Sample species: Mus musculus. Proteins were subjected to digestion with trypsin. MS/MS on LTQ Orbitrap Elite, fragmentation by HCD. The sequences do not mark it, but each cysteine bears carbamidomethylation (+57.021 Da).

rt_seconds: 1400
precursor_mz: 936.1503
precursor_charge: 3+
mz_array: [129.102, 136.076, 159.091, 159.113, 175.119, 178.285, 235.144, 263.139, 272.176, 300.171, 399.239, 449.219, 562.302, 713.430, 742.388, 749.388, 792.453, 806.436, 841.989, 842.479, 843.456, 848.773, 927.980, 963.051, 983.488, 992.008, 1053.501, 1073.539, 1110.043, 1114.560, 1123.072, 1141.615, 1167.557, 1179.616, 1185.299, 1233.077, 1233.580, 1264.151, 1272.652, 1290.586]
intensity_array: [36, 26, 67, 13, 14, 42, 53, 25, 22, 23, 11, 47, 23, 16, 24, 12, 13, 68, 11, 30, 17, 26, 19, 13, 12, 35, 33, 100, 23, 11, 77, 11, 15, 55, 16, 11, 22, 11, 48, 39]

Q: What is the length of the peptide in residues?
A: Number of residues: 22.

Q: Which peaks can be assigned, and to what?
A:
imm(Y)	136.076
imm(W)	159.091
y1	175.119
a2	235.144
b2	263.139
int WL-28	272.176
int WL	300.171
int VWL	399.239
b3	449.219
b4	562.302
y6	713.430
y12(2+)	742.388
y13(2+)	806.436
y7	842.479
y20(3+)	848.773
y15(2+)	927.980
y16-17(2+)	983.488
y16(2+)	992.008
y17(2+)	1073.539
y18-17(2+)	1114.560
y18(2+)	1123.072
y19(2+)	1179.616
y20-17(2+)	1264.151
y20(2+)	1272.652

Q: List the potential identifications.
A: YVWLVYQQDKPLRCDEPILTNR (confidence 99%)